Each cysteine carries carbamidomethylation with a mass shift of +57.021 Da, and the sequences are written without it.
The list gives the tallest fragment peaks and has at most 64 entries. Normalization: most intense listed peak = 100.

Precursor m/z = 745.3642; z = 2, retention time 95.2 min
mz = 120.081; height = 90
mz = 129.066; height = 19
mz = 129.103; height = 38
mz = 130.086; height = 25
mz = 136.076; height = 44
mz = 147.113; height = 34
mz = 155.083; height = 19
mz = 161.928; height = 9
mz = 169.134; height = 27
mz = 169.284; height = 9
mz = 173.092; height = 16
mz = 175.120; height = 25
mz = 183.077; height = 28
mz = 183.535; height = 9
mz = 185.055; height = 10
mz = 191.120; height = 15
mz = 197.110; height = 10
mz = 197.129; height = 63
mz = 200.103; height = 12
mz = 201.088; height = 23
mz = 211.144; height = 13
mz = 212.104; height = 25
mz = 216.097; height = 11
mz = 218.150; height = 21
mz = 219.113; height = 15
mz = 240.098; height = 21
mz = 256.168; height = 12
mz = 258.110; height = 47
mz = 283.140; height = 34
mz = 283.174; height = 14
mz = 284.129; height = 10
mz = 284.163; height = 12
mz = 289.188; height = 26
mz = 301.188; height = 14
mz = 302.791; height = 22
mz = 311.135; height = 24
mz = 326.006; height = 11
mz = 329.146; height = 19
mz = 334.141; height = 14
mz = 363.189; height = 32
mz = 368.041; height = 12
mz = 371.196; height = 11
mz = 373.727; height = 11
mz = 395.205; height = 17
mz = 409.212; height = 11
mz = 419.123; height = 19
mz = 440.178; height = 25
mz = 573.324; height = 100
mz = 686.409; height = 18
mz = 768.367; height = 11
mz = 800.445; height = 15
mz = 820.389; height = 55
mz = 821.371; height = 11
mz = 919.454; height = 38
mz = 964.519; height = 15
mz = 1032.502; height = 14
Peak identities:
147.113: y_1 +K
218.150: y_2 +A
289.188: y_3 +A
820.389: y_8
919.454: y_9 +V
201.088: b_2 +EA
258.110: b_3 +G
329.146: b_4 +A
129.103: y_1-18
130.086: y_1-17
183.077: b_2-18
240.098: b_3-18
311.135: b_4-18
440.178: b_5-18
173.092: a_2
200.103: AGA internal
256.168: LAA internal
371.196: GAEL internal
419.123: GMDD internal
Top candidate: EAGAELVGMDDLAAK [near certain, 99%]
PTMs: none | Calculated mass: 1488.7130 Da | Precursor error: +0.6 ppm | Explained intensity: 38% | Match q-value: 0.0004 | Protein: Large ribosomal subunit protein uL1 (rplA, B4EYV2) | Organism: Proteus mirabilis | Precursor neutral mass: 1488.714 Da

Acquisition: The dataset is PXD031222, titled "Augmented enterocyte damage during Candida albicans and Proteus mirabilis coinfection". The study covers Candida albicans and Proteus mirabilis HI4320. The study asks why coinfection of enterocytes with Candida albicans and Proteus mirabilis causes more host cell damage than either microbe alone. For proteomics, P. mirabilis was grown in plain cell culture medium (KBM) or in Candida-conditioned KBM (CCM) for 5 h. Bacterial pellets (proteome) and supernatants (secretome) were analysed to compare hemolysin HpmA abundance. Experimental condition: strain: HI4320; medium: KBM cell culture medium; treatment: none (unconditioned medium); time: 5 h. Proteins were digested with trypsin. The instrument was Q Exactive HF.